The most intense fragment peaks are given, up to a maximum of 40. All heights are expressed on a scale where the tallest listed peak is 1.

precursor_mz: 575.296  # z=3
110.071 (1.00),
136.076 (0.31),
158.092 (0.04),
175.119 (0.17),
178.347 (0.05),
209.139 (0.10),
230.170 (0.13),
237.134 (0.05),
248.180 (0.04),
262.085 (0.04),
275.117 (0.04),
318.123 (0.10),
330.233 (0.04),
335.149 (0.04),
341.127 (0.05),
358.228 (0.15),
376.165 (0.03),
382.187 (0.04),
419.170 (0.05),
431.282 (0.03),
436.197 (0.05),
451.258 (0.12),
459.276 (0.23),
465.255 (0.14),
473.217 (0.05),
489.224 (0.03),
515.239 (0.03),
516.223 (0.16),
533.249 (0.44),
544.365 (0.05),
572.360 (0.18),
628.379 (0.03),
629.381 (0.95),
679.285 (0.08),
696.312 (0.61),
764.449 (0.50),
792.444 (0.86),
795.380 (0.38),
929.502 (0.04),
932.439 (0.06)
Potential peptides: {"[TMT6plex]-QTLGYHVYPTC[Carbamidomethyl]R": "secure, 99%"}
Elemental formula: C74[13C]4H119N20[15N]O21S; Calculated monoisotopic mass: 1722.8715 Da; Bond coverage: 11 of 11; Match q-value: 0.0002; Measured neutral mass: 1722.866 Da; Residues the ladder does not order: none
Interpreted peaks:
  110.071 immonium H
  629.381 b4
  792.444 b5
  696.312 y5
  764.449 a5
  533.249 y4
  795.380 y6
  136.076 immonium Y
  459.276 b2
  572.360 b3
  175.119 y1
  516.223 y4-NH3
  358.228 b1
  465.255 b6^2
  230.170 whole tag
  209.139 int. HV-CO
  318.123 y2-NH3
  679.285 y5-NH3
  932.439 y7
  237.134 int. HV
  436.197 y3
  544.365 a3
  419.170 y3-NH3
  330.233 a1
  335.149 y2
  158.092 y1-NH3
  262.085 int. TC[Carbamidomethyl]
  929.502 b6
  515.239 y4-H2O
  431.282 a2

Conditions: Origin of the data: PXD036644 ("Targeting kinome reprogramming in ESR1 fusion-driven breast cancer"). Organisms in this study: Homo sapiens and Mus musculus. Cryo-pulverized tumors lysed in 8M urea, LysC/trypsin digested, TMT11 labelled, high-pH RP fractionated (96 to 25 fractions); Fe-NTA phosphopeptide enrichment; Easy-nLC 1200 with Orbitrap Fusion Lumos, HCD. Sample details: material: patient-derived xenograft tumor; clinical group: ER-positive breast cancer; fraction: 05. Digested with trypsin. Fragmentation was done with HCD.